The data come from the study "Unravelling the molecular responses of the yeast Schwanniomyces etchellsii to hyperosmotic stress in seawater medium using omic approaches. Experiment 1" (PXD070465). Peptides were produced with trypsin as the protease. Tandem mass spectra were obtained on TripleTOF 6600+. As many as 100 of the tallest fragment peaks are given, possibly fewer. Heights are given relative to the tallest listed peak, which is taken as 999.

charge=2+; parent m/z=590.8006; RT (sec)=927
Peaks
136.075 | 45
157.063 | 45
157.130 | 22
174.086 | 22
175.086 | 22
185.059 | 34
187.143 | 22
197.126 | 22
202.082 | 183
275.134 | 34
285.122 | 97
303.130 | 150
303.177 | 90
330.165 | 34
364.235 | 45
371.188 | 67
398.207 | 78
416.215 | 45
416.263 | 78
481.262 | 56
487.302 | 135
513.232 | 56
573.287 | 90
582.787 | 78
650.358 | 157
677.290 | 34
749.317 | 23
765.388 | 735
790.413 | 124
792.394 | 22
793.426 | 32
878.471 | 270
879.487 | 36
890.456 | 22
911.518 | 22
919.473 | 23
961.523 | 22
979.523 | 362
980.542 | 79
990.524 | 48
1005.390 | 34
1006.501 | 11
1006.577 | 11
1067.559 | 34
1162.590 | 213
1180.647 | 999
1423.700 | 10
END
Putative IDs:
1. SNTLDYAIQR (very strong, 99%)
Modifications: none
Intensity explained: 55%
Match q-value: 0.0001
Residues the ladder does not order: S1-N2, Q9-R10
Peak labels: 303.177 [y2 +QR] | 416.263 [y3 +I] | 487.302 [y4 +A] | 650.358 [y5 +Y] | 765.388 [y6 +D] | 878.471 [y7 +L] | 979.523 [y8 +T] | 202.082 [b2 +SN] | 303.130 [b3 +T] | 416.215 [b4 +L] | 481.262 [y8-H2O^2+] | 185.059 [b2-NH3] | 285.122 [b3-H2O] | 398.207 [b4-H2O] | 513.232 [b5-H2O] | 174.086 [a2] | 275.134 [a3] | 330.165 [internal-TLD] | 136.075 [imm. Y]